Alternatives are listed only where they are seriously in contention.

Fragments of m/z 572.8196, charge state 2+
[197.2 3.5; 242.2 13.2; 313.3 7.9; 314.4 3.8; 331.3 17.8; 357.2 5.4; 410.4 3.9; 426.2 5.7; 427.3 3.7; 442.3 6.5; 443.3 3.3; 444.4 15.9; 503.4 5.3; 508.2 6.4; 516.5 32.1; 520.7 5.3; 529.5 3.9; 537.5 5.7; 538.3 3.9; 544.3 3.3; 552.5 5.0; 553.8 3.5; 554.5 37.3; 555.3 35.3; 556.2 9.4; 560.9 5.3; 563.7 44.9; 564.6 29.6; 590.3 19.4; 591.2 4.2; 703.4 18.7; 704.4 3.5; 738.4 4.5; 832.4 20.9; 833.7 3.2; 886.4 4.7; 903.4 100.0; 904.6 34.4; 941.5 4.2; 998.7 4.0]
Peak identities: {"242.2": "b2", "313.3": "b3", "442.3": "b4", "503.4": "y5", "516.5": "y10++", "563.7": "p-H2O++", "590.3": "y6", "591.2": "y6 isotope", "703.4": "y7", "704.4": "y7 isotope", "738.4": "b7-H2O", "832.4": "y8", "886.4": "y9-NH3", "903.4": "y9", "904.6": "y9 isotope", "941.5": "b9"}
Candidate: IKAELSNNAGK [0.99]

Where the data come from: Species in the dataset: Bathymodiolus thermophilus and Bathymodiolus azoricus. Sample details: material: gill tissue. Digested with trypsin. Expect fragment mass errors of up to 0.5 m/z.